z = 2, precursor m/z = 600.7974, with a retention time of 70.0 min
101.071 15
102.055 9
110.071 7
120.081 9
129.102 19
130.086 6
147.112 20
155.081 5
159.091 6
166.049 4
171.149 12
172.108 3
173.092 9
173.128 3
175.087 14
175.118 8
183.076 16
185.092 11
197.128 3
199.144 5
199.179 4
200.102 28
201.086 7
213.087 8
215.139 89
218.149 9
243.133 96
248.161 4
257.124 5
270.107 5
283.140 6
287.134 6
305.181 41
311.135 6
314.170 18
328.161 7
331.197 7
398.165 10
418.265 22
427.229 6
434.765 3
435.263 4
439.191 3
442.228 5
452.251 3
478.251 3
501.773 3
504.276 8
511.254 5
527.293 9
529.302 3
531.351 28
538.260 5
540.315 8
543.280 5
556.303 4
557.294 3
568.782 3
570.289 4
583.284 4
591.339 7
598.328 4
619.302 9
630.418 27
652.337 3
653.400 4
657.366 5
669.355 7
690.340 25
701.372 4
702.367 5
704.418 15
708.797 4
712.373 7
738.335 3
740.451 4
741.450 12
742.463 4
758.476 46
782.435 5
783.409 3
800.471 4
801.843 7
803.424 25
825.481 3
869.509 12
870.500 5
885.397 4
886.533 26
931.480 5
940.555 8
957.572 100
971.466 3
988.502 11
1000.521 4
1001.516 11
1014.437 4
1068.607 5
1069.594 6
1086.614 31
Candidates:
1) DPGQLADLSER (prob. 90%)
Modifications: none
Elemental formula: C49H81N15O20
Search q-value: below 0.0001
Neutral mass: 1199.580 Da
Order not shown by the fragments: L8-E10
Peak assignments: 101.07: Q immonium, 102.06: E immonium, 175.12: y1+, 185.09: a2+, 213.09: b2+, 270.11: b3+, 287.13: y2-NH3+, 398.17: b4+, 504.28: y4+, 511.25: b5+, 543.28: y10++, 619.30: y5+, 690.34: y6+, 803.42: y7+, 931.48: y8+, 988.50: y9+
Likely also present: IEAQQVLISAK (2+, m/z 600.36): 147.11: y1+, 218.15: y2+, 243.13: b2+, 305.18: y3+, 314.17: b3+, 418.27: y4+, 442.23: b4+, 531.35: y5+, 570.29: b5+, 630.42: y6+, 669.36: b6+, 758.48: y7+, 782.44: b7+, 886.53: y8+, 957.57: y9+, 1086.61: y10+

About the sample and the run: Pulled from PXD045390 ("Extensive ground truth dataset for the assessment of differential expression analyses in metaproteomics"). The enzyme used for digestion was trypsin. Acquisition: HCD on Orbitrap Exploris 480.